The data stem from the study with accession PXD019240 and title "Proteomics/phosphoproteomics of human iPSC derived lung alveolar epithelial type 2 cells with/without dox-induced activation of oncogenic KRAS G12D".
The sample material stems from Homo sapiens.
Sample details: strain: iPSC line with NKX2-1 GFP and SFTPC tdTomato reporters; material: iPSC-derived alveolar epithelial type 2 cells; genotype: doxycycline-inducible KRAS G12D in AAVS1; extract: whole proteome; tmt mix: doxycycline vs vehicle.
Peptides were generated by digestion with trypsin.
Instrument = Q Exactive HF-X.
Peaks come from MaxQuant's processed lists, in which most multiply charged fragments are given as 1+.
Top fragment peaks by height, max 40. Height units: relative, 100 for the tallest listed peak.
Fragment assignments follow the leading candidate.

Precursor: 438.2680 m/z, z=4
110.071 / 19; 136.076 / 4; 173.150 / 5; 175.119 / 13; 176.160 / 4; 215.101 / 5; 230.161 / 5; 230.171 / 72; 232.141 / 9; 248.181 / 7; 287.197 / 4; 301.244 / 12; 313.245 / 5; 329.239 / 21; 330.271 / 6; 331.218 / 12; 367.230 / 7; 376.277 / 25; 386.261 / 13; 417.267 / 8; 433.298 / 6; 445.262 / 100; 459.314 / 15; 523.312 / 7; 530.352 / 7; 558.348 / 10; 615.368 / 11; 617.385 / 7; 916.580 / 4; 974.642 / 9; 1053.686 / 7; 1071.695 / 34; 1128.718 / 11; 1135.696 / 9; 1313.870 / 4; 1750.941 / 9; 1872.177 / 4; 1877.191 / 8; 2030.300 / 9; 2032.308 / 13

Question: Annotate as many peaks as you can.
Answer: 376.277 y1 | 523.312 y2 | 1135.696 y6 | 331.218 b1 | 445.262 b2 | 558.348 b3 | 615.368 b4 | 459.314 y2-64 | 617.385 y4-64 | 974.642 y5-64 | 1071.695 y6-64 | 1128.718 y7-64 | 417.267 a2 | 530.352 a3 | 230.171 cleaved tag

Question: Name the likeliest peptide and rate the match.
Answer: (tmt)-TNLGPK(tmt)GTM(ox)K(tmt)
Match probability: 99%